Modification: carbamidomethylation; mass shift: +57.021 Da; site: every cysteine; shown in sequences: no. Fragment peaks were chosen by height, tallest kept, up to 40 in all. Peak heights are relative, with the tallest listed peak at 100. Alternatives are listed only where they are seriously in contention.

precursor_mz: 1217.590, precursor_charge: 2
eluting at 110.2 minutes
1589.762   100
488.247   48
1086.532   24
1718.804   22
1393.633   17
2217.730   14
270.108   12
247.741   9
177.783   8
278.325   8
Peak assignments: y_14 1589.762, y_4 488.247, y_10 1086.532, y_15 1718.804, y_12 1393.633, int GPD 270.108
Proposed peptides:
- LYGPDGLEPVCFPTADTIPSER - tentative, 60%
Precursor neutral mass: 2433.165 Da

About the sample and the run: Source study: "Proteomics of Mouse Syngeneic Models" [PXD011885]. This sample is of Mus musculus origin. Sample conditions: strain: A20; tumor type: B cell lymphoma; extract: membrane-enriched fraction. Digestion was done with trypsin. The measurements used Q Exactive as the mass spectrometer and HCD for fragmentation.